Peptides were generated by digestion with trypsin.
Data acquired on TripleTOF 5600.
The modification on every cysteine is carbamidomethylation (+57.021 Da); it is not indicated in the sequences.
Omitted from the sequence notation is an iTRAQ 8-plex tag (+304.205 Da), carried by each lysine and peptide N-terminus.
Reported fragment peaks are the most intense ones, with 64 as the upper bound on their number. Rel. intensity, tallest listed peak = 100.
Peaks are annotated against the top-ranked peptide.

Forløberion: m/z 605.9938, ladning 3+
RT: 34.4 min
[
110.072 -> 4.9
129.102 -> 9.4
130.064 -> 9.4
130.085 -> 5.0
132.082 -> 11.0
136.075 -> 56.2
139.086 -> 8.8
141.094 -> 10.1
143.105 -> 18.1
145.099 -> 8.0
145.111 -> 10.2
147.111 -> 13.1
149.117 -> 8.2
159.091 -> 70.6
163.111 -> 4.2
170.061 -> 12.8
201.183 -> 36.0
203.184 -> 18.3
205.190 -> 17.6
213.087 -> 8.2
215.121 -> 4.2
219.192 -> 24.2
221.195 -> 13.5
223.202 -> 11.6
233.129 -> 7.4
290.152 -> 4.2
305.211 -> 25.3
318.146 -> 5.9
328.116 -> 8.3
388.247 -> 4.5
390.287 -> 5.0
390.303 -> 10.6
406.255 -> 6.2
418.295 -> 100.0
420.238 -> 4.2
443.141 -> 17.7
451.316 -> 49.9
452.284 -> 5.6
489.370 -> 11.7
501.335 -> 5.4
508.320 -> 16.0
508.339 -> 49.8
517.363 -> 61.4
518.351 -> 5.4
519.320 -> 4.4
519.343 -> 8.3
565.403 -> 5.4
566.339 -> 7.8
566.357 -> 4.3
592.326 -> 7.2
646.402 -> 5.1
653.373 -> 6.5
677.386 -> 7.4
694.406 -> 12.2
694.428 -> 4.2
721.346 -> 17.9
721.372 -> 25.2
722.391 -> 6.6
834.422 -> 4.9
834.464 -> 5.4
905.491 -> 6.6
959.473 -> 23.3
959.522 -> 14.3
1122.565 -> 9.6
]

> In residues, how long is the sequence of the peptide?
The peptide is 10 residues long.

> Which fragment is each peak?
y1+: 451.316
y2+: 508.339
b1+: 418.295
b2+: 517.363
b7+: 1122.565
y3-NH3+: 677.386
a1+: 390.303
a2+: 489.370
int. PD: 213.087
int. PDD: 328.116
int. PDDD: 443.141
Y immonium: 136.075
W immonium: 159.091
intact tag: 305.211

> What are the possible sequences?
1) LVPDDDYWGK (confidence 99%)

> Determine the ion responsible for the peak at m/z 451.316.
The identity of the m/z 451.316 peak is y1+: the last residue (K), charge 1+.

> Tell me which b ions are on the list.
b1, b2 and b7.